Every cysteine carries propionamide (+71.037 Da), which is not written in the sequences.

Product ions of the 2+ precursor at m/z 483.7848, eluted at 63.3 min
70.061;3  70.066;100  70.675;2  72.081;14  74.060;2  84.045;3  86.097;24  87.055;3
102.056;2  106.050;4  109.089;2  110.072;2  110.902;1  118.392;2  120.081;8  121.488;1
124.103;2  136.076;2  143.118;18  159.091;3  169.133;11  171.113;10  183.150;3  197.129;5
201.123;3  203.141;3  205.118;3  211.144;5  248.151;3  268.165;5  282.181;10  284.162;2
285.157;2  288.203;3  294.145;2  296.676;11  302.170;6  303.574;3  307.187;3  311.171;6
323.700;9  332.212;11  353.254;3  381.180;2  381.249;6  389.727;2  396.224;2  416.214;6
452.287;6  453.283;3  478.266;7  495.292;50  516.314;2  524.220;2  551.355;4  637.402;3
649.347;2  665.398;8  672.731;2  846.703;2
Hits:
#1 GLPLAVNPVS, 99%
Modified residues: none; Elemental formula: C44H75N11O13; Precursor error: +0.5 ppm; Backbone bonds with an ion: 8 of 9; Observed mass: 965.555 Da
Interpreted peaks:
70.061;3[n/a]  70.066;100[immonium P]  70.675;2[n/a]  72.081;14[immonium V]  74.060;2[n/a]  84.045;3[n/a]  86.097;24[immonium L/I]  87.055;3[immonium N]
102.056;2[n/a]  106.050;4[y1]  109.089;2[n/a]  110.072;2[n/a]  110.902;1[n/a]  118.392;2[n/a]  120.081;8[n/a]  121.488;1[n/a]
124.103;2[n/a]  136.076;2[n/a]  143.118;18[a2]  159.091;3[n/a]  169.133;11[internal PV-CO]  171.113;10[b2]  183.150;3[internal LP-CO]  197.129;5[internal PV]
201.123;3[n/a]  203.141;3[n/a]  205.118;3[y2]  211.144;5[internal LP]  248.151;3[n/a]  268.165;5[b3]  282.181;10[internal PLA]  284.162;2[y3-H2O]
285.157;2[internal AVN]  288.203;3[n/a]  294.145;2[n/a]  296.676;11[n/a]  302.170;6[y3]  303.574;3[n/a]  307.187;3[n/a]  311.171;6[internal VNP]
323.700;9[n/a]  332.212;11[n/a]  353.254;3[a4]  381.180;2[n/a]  381.249;6[b4]  389.727;2[n/a]  396.224;2[n/a]  416.214;6[y4]
452.287;6[b5]  453.283;3[n/a]  478.266;7[n/a]  495.292;50[internal PLAVN]  516.314;2[n/a]  524.220;2[n/a]  551.355;4[b6]  637.402;3[a7]
649.347;2[n/a]  665.398;8[b7]  672.731;2[n/a]  846.703;2[n/a]

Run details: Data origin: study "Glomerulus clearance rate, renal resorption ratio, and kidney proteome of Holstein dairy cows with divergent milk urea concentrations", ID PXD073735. Material from Bos taurus was analysed. Sample conditions: strain: German Holstein; material: kidney cortex and medulla; medium: total mixed ration, 15% crude protein. Protease for the digest: trypsin. Run on Q Exactive HF.